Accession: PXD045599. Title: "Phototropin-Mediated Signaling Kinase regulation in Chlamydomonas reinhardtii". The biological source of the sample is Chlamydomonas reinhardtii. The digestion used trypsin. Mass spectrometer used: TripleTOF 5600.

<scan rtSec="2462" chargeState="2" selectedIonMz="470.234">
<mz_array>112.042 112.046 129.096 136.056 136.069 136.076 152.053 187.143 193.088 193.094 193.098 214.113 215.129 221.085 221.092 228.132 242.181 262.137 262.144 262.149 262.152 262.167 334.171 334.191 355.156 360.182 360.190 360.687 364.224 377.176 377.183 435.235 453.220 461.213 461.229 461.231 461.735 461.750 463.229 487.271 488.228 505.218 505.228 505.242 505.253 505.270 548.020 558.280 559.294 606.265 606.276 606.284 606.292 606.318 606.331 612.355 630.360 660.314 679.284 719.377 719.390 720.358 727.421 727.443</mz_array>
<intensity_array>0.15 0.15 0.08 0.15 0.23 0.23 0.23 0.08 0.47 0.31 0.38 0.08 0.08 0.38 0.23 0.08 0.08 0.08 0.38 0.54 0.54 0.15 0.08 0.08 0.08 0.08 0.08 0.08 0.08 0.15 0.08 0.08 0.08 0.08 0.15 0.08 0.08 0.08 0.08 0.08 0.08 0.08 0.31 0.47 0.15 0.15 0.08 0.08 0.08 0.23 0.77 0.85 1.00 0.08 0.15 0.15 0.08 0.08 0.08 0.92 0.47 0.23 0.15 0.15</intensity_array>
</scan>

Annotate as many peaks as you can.
262.152 [y2]; 377.176 [y3]; 505.242 [y4]; 606.284 [y5]; 719.377 [y6]; 360.190 [y6^2]; 221.092 [b2]; 334.171 [b3]; 193.098 [a2]; 461.229 [prec-H2O^2]; 136.076 [imm(Y)]; 461.735 [prec-H2O^2+i]

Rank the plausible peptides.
{"GYLTQDSR": 0.98}

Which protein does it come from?
Small ribosomal subunit protein uS9c (rps9, O20029), residues 163 to 170.

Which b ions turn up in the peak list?
b2 and b3.

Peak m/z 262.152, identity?
What appears at m/z 262.152 is y2, namely the last 2 residues (SR), charge 1+.

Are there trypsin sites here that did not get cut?
Zero missed sites.